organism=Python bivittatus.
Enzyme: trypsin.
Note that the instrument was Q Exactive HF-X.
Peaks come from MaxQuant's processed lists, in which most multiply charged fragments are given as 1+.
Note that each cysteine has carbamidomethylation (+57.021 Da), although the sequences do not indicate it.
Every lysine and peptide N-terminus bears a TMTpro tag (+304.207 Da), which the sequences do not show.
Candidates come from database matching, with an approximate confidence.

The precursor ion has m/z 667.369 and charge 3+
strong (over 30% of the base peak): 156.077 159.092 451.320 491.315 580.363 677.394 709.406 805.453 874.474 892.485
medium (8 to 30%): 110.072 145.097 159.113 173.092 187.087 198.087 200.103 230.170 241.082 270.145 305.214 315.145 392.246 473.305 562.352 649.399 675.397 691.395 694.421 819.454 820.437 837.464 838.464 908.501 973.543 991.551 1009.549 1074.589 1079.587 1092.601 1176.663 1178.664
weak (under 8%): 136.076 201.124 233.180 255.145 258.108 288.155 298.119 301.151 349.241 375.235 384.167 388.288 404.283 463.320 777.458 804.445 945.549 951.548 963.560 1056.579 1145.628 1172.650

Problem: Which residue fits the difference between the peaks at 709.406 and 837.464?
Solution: The difference is 128.058, which corresponds to glutamine (Q), residue mass 128.059.

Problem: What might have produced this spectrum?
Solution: SVWQSVTAQEEK (prob. 0.99)

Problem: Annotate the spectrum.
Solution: {"145.10": "internal-TA-CO", "159.09": "immonium W", "173.09": "internal-TA", "200.10": "internal-AQ", "201.12": "internal-VT", "258.11": "internal-QE", "270.15": "internal-SVT-H2O", "288.16": "internal-SVT", "301.15": "internal-TAQ", "305.21": "tag ion", "315.15": "internal-WQ", "392.25": "b1", "451.32": "y1", "463.32": "a2", "473.31": "b2-H2O", "491.32": "b2", "562.35": "y2-H2O", "580.36": "y2", "649.40": "a3", "677.39": "b3", "691.40": "y3-H2O", "709.41": "y3", "777.46": "a4", "805.45": "b4", "819.45": "y4-H2O", "820.44": "y4-NH3", "837.46": "y4", "838.46": "y4 13C", "874.47": "b5-H2O", "892.49": "b5", "908.50": "y5", "963.56": "a6", "973.54": "b6-H2O", "991.55": "b6", "1009.55": "y6", "1074.59": "b7-H2O", "1092.60": "b7", "1145.63": "b8-H2O"}

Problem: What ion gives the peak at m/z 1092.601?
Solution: It is b7 at m/z 1092.601: the first 7 residues (SVWQSVT), charge 1+.

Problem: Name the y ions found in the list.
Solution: y1, y2, y3, y4, y5 and y6.